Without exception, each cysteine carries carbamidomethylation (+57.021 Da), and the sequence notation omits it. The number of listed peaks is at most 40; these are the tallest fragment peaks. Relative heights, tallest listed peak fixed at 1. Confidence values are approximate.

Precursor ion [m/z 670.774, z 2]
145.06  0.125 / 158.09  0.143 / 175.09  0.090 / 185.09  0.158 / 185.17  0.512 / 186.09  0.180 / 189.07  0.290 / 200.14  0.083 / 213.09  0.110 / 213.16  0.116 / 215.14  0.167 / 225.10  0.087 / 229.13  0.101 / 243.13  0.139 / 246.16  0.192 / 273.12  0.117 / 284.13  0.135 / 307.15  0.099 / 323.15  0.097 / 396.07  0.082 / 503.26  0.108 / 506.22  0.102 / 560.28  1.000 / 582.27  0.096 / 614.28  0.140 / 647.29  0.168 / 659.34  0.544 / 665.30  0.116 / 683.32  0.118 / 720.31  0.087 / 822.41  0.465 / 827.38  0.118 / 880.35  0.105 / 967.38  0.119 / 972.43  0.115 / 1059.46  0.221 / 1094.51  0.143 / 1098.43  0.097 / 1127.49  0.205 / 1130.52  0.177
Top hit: IEMSCVDNCGR
Match confidence: 90%
Modifications: only the fixed ones | Elemental formula: C50H85N17O20S3 | Calculated monoisotopic mass: 1339.5319 Da | Explained intensity: 13% | Bonds covered: 5 of 10 | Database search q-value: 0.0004 | Order not shown by the fragments: I1-E2, C5-V6, N8-R11
Annotated peaks:
145.06  0.125 "unknown" / 158.09  0.143 "y1-NH3" / 175.09  0.090 "unknown" / 185.09  0.158 "unknown" / 185.17  0.512 "unknown" / 186.09  0.180 "unknown" / 189.07  0.290 "unknown" / 200.14  0.083 "unknown" / 213.09  0.110 "unknown" / 213.16  0.116 "unknown" / 215.14  0.167 "a2" / 225.10  0.087 "unknown" / 229.13  0.101 "unknown" / 243.13  0.139 "b2" / 246.16  0.192 "unknown" / 273.12  0.117 "unknown" / 284.13  0.135 "unknown" / 307.15  0.099 "unknown" / 323.15  0.097 "unknown" / 396.07  0.082 "unknown" / 503.26  0.108 "unknown" / 506.22  0.102 "y4" / 560.28  1.000 "unknown" / 582.27  0.096 "unknown" / 614.28  0.140 "unknown" / 647.29  0.168 "unknown" / 659.34  0.544 "unknown" / 665.30  0.116 "unknown" / 683.32  0.118 "unknown" / 720.31  0.087 "b6" / 822.41  0.465 "unknown" / 827.38  0.118 "unknown" / 880.35  0.105 "y7" / 967.38  0.119 "y8" / 972.43  0.115 "unknown" / 1059.46  0.221 "unknown" / 1094.51  0.143 "unknown" / 1098.43  0.097 "y9" / 1127.49  0.205 "unknown" / 1130.52  0.177 "unknown"

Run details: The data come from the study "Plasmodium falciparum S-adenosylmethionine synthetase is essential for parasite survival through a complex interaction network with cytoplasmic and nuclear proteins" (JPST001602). The sample: organism: Plasmodium falciparum; strain: NF54; extract: streptavidin pull-down of biotinylated proteins; method: nanoLC-MS/MS Orbitrap Exploris 480 DDA positive mode. The peptides come from proteins digested with trypsin. These are HCD spectra.